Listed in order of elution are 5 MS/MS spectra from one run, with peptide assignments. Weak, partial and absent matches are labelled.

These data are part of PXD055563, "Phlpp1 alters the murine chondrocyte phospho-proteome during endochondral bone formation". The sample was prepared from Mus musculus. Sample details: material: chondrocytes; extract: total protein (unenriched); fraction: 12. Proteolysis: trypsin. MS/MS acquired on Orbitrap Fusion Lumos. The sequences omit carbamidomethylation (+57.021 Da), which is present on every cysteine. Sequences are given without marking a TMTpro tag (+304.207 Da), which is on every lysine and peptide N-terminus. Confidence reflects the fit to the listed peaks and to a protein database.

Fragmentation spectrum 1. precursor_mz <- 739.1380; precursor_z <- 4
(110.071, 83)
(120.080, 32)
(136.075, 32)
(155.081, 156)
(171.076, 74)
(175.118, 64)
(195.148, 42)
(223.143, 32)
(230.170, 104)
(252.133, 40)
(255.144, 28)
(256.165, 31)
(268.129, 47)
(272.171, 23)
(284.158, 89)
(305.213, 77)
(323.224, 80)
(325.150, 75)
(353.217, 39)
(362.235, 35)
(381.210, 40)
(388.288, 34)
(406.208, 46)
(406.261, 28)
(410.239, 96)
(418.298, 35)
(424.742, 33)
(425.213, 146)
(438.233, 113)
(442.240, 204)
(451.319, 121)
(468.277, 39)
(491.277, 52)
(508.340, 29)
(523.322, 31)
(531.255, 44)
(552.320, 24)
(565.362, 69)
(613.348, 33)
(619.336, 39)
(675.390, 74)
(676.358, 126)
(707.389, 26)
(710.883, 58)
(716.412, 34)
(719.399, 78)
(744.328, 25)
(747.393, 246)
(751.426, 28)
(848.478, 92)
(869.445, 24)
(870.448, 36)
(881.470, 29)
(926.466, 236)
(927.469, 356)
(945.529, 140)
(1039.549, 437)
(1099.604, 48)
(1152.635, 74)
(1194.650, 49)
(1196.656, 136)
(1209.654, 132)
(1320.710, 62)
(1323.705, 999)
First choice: GEQGAP[+15.9949]GPSGFQGLPGPPGPPGEGGK
Estimated probability: 0.35
Could also be: GEQGAPGPSGFQGLP[+15.9949]GPPGPPGEGGK [0.35]
Peak labels, taking the likeliest candidate: F immonium 120.080; internal PGP 252.133; internal P[+15.9949]GP 268.129; intact tag 305.213; b1 362.235; internal PGPPG 406.208; y6^2 424.742; y1 451.319; b2 491.277; y2 508.340; y3 565.362; b3 619.336; b4 676.358; a5 719.399; b5 747.393; y5 751.426; y6 848.478; y7 945.529; y9 1099.604; y10 1196.656

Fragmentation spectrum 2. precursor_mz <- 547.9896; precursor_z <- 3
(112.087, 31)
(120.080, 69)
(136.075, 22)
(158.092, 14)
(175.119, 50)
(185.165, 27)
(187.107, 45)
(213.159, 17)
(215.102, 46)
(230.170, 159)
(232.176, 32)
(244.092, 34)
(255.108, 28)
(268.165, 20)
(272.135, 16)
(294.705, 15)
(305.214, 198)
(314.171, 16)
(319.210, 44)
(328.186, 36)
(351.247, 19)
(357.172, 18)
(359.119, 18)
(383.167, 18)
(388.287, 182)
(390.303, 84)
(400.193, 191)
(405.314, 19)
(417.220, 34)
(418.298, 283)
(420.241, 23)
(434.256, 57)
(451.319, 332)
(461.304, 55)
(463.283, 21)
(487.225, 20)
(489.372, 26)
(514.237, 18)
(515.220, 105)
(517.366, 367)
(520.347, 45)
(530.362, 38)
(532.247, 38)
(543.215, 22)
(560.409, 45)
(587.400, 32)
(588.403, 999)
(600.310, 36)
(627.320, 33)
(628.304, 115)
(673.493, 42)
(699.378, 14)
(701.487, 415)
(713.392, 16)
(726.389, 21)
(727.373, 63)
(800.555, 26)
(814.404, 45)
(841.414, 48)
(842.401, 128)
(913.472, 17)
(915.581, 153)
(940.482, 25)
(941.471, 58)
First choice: none found

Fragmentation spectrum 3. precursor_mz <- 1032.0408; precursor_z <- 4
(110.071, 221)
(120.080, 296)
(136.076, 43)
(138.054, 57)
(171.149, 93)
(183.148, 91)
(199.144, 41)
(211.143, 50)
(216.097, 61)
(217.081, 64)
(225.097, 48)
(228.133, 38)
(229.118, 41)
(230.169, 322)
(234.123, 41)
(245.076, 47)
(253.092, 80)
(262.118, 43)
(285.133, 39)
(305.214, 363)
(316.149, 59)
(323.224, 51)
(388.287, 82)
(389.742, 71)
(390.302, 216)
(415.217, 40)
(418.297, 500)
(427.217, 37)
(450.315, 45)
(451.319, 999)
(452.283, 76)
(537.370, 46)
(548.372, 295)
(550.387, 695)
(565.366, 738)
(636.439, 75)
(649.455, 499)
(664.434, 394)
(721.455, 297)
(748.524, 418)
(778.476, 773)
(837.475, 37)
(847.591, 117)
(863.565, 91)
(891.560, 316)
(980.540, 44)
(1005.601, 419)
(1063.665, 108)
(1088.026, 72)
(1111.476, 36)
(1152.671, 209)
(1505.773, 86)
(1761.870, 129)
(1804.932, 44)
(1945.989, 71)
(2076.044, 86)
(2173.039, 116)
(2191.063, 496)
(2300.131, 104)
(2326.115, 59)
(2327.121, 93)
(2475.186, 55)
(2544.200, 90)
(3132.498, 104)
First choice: LFVGGLNFNTDEQALEDHFSSFGPISEVVVVK plus a sodium ion in place of a proton (+21.982 Da), site not determined
Estimated probability: 0.90
Could also be: none
Peak labels: H immonium 110.071; F immonium 120.080; internal VV-CO 171.149; internal PI-CO 183.148; internal VV 199.144; internal PI 211.143; internal NT 216.097; internal SE 217.081; internal DH-CO 225.097; internal LN 228.133; internal EV 229.118; internal NF-CO 234.123; internal ED 245.076; internal DH 253.092; internal NF 262.118; internal HF 285.133; intact tag 305.214; internal SEV 316.149; a1 390.302; internal SEVV 415.217; b1 418.297; internal PISE 427.217; y1 451.319; a2 537.370; y2 550.387; b2 565.366; a3 636.439; y3 649.455; b3 664.434; b4 721.455; y4 748.524; b5 778.476; y5 847.591; a6 863.565; b6 891.560; b7 1005.601; y7 1063.665; b8 1152.671; b13 1761.870; b15 1945.989; b17-NH3 2173.039; b18 2327.121; b20-NH3 2544.200; b26-NH3 3132.498

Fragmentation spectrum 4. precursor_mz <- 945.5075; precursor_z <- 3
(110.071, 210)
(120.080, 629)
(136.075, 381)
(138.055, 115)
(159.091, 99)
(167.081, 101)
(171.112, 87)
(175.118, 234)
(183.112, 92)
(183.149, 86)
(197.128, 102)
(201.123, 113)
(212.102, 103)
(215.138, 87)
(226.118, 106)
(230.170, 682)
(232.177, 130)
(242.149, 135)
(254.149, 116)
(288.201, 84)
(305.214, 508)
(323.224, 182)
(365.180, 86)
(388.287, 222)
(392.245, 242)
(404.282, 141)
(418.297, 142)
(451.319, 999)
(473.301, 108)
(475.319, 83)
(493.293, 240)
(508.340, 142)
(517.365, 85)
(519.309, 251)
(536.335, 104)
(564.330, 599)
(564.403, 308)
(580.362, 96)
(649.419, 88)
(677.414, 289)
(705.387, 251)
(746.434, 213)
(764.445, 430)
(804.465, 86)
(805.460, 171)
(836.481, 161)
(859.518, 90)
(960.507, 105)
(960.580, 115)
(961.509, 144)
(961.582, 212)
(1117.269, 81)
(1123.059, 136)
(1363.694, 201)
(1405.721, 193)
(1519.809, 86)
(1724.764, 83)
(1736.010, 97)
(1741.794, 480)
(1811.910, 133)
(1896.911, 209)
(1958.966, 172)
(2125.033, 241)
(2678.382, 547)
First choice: STAISLFYELSENDLNFIK with a sodium ion in place of a proton (+21.982 Da); the site is not settled
Estimated probability: 0.90
Could also be: none
Peak labels: F immonium 120.080; Y immonium 136.075; intact tag 305.214; b1 392.245; y1 451.319; b2 493.293; a3 536.335; b3 564.330; y2 564.403; a4 649.419; b4 677.414; b5-H2O 746.434; b5 764.445; b6-H2O 859.518; y9 1405.721; b14 1896.911

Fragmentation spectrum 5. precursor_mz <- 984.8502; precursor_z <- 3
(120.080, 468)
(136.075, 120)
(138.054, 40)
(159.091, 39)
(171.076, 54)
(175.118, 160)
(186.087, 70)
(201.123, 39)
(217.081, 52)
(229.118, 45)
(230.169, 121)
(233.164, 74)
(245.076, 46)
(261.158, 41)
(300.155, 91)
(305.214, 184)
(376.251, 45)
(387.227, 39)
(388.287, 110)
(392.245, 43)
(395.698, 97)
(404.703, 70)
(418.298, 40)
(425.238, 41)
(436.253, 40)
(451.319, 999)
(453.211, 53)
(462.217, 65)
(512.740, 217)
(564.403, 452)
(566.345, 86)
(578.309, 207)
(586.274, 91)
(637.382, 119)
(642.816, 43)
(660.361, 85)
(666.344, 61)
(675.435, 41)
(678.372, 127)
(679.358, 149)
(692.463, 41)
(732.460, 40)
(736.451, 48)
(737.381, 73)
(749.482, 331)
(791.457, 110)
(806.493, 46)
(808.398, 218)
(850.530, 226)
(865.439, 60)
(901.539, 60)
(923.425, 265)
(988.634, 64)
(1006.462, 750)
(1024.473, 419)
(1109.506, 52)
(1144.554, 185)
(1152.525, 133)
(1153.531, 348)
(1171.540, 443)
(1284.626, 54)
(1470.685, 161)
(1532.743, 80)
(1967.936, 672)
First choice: SQSSNDTFPTAMHIAAAVEVHK as its M+3 isotope
Estimated probability: 0.80
Could also be: none
Peak labels: F immonium 120.080; internal DT 217.081; b1 392.245; y1 451.319; b5 808.398; b6 923.425; b7-H2O 1006.462; b7 1024.473; b8-H2O 1153.531; b8 1171.540